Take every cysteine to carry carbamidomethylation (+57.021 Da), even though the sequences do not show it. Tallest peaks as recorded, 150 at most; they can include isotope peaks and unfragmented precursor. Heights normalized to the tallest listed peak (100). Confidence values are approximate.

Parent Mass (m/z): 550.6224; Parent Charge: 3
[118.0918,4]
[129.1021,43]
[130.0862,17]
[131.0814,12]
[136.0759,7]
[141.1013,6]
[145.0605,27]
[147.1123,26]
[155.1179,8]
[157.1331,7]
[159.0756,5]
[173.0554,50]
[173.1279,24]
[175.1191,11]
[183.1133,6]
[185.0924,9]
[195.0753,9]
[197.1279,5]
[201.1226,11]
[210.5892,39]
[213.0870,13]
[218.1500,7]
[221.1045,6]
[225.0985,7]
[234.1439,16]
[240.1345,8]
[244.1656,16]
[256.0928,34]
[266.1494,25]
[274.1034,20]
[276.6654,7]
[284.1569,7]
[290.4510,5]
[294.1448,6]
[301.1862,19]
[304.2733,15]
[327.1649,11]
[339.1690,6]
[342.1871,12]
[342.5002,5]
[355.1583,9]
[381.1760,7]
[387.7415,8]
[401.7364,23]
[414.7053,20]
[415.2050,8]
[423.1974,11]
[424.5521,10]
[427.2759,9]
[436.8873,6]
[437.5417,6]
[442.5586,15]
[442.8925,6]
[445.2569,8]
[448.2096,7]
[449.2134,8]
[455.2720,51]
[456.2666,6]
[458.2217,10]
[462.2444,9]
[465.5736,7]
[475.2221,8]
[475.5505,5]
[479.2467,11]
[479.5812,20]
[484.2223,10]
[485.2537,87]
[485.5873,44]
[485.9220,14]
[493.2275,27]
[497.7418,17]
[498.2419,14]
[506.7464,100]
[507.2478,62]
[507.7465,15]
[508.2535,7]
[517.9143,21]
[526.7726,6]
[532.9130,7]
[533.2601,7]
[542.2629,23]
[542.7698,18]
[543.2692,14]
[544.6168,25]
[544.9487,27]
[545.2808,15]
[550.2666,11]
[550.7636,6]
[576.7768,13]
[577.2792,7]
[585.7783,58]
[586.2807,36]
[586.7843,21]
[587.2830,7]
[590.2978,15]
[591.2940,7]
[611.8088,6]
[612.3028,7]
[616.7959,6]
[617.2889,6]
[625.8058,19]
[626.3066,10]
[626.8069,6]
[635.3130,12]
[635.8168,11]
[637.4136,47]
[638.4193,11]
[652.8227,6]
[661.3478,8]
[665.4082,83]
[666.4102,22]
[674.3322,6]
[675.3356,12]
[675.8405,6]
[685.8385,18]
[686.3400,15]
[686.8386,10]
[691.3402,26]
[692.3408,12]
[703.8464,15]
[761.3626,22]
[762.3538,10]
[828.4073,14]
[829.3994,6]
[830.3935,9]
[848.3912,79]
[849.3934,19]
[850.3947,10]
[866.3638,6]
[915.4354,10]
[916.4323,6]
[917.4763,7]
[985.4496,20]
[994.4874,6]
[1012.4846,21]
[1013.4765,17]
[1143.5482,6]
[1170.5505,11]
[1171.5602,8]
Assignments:
147.1123	y1
244.1656	y2
301.1862	y3
674.3322	y6
761.3626	y7
848.3912	y8
985.4496	y9
493.2275	y9++
479.5812	y13+++
342.1871	b3
455.2720	b4
276.6654	b5++
665.4082	b6
401.7364	b7++
445.2569	b8++
625.8058	b11++
675.3356	b12++
703.8464	b13++
129.1021	y1-H2O
130.0862	y1-NH3
284.1569	y3-NH3
484.2223	y9-H2O++
616.7959	b11-H2O++
617.2889	b11-NH3++
427.2759	a4
637.4136	a6
544.6168	precursor-H2O+++
544.9487	precursor-H2O+++ isotope
545.2808	precursor-H2O+++ 2nd isotope
626.3066	b11++ isotope
626.8069	b11++ 2nd isotope
638.4193	a6 isotope
666.4102	b6 isotope
675.8405	b12++ isotope
849.3934	y8 isotope
850.3947	y8 2nd isotope
Rank 1: RGQLPLHSSCNVGPK
Confidence: 99%
Modified residues: only the fixed ones; Calculated monoisotopic mass: 1648.8468 Da; Precursor error: -0.8 ppm; Bonds covered: 12 of 14; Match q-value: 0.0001; Protein: phosphoenolpyruvate carboxykinase (ATP) (TGGT1_289650, A0A125YIU7); Location: 357-371; Measured neutral mass: 1648.845 Da

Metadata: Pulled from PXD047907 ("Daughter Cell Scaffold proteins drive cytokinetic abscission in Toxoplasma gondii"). The sample was sourced from Toxoplasma gondii GT1. Tachyzoite lysates immunoprecipitated with anti-HA (Protein A beads); inputs urea/trypsin digested, IPs digested with iST kit (Trypsin/LysC); nanoLC C18 90 min gradient on Q Exactive HF, DDA top20 HCD. Experimental condition: material: tachyzoites. Proteolytic enzyme: trypsin.